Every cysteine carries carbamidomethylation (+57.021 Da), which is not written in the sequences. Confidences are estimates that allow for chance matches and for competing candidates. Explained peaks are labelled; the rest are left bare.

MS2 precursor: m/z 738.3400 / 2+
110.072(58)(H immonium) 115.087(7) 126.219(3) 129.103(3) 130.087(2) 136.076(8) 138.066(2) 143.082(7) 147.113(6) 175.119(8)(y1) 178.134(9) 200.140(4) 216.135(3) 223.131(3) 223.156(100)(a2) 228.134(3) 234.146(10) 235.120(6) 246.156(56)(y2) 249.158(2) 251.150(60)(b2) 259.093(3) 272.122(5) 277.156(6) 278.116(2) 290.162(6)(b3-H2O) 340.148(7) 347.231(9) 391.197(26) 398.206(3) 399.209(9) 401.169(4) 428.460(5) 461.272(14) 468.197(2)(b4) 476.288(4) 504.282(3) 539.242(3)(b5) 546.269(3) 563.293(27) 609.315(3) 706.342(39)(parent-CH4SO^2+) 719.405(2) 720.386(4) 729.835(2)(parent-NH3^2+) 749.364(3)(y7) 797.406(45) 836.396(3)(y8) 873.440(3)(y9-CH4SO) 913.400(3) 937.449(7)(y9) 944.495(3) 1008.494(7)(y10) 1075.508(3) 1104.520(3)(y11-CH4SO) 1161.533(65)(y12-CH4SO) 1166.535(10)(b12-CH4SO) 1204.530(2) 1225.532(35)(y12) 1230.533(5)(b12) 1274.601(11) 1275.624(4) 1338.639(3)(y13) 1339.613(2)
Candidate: HIGCATSGLM[Oxidation]ADAR
Match probability: 0.99
Modifications: oxidation on M10
Precursor error: -0.2 ppm
Share of listed intensity explained: 62%
Bond coverage: 8 of 13
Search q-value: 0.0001
From protein: Proteasome subunit alpha type-5 (Prosalpha5, Q95083)
Location: 73-86
Organism: Drosophila melanogaster
Precursor neutral mass: 1474.665 Da
Order taken from the database: G3-C4, G8-D12

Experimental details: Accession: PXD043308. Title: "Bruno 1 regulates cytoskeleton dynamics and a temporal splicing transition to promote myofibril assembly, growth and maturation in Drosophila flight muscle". The biological material was derived from Drosophila melanogaster. Experimental condition: material: flight muscle. Enzymatic digestion was performed using trypsin. MS instrument: Q Exactive HF | fragmentation: HCD.